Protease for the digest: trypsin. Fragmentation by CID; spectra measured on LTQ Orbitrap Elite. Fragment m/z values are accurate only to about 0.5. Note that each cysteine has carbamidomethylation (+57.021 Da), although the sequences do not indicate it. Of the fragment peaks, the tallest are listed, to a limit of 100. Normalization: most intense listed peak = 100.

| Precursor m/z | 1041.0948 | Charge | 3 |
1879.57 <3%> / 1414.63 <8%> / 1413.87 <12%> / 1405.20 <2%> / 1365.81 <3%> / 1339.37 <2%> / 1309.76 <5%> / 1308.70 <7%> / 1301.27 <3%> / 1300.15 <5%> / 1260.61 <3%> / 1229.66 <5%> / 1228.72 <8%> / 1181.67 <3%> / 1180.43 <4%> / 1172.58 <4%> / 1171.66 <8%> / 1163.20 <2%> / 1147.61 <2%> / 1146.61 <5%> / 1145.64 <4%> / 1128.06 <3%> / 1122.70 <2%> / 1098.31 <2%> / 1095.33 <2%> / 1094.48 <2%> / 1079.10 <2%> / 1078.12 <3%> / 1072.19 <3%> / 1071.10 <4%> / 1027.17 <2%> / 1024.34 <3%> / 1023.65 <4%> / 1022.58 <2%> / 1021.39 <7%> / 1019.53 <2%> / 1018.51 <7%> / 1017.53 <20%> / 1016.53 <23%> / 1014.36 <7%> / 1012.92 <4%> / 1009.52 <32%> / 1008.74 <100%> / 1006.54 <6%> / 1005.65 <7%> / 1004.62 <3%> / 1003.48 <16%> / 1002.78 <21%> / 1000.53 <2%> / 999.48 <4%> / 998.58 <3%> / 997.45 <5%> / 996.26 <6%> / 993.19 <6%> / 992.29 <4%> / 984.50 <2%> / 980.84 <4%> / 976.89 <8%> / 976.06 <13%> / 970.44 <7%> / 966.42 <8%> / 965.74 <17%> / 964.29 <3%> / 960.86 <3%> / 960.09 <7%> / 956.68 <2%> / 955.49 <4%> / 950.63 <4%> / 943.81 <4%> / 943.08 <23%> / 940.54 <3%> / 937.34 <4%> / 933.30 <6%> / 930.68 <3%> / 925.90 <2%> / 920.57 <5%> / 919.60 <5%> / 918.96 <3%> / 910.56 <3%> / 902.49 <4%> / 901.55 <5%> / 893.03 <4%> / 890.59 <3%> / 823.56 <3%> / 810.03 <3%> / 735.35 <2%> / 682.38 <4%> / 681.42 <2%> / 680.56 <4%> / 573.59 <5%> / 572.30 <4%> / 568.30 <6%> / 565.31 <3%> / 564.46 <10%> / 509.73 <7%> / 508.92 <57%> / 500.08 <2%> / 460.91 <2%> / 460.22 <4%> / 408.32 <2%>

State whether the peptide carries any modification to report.
Yes. Modification(s): phosphorylation on S3 and phosphorylation on S13.

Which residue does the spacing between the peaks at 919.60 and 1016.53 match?
Here the gap is 96.93, a match for proline (P) with its residue mass of 97.05.

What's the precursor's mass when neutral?
3120.263 Da, found by subtracting 1.00728 from the m/z and multiplying the difference by 3.

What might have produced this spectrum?
AGS[+79.9663]PLCNSNLQDS[+79.9663]EEDVEPPSYHLFR (99%)

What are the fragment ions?
408.32 is b5-H3PO4; 508.92 is y8++; 564.46 is y9-H2O++; 568.30 is b6-H3PO4; 572.30 is y4; 682.38 is b7-H3PO4; 735.35 is y5; 893.03 is y14++; 919.60 is y7; 943.08 is y23+++; 964.29 is b9-NH3; 965.74 is y16-H3PO4++ or y24-H3PO4+++; 1008.74 is precursor-H3PO4+++; 1016.53 is y8; 1071.10 is y17++; 1094.48 is b10; 1122.70 is y19-H3PO4++; 1128.06 is y18++; 1145.64 is y9; 1171.66 is y19++; 1228.72 is y20++; 1308.70 is y21++; 1413.87 is y23++

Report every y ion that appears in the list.
y4, y5, y7, y8, y9, y14, y17, y18, y19, y20, y21 and y23.